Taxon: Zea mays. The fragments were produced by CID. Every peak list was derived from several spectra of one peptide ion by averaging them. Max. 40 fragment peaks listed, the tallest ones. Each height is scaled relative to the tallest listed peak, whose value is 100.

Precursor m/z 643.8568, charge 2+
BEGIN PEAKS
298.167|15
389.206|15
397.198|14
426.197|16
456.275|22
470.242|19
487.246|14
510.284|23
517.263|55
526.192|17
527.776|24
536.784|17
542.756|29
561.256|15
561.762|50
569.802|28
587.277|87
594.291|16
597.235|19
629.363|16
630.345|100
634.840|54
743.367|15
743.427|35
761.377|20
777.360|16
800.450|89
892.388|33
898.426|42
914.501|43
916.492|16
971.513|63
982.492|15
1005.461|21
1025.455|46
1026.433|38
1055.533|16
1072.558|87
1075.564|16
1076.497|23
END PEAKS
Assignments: 389.21 (y3 +VDR) | 517.26 (y4 +Q) | 630.35 (y5 +L) | 743.43 (y6 +L) | 800.45 (y7 +G) | 914.50 (y8 +N) | 971.51 (y9 +G) | 1072.56 (y10 +T) | 536.78 (y10^2) | 487.25 (b5) | 1055.53 (y10-NH3) | 527.78 (y10-H2O^2) | 298.17 (b3-H2O) | 634.84 (prec-H2O^2)
Putative peptide: LTTGNGLLQVDR (confidence 99%)
PTMs: none
Elemental formula: C54H95N17O19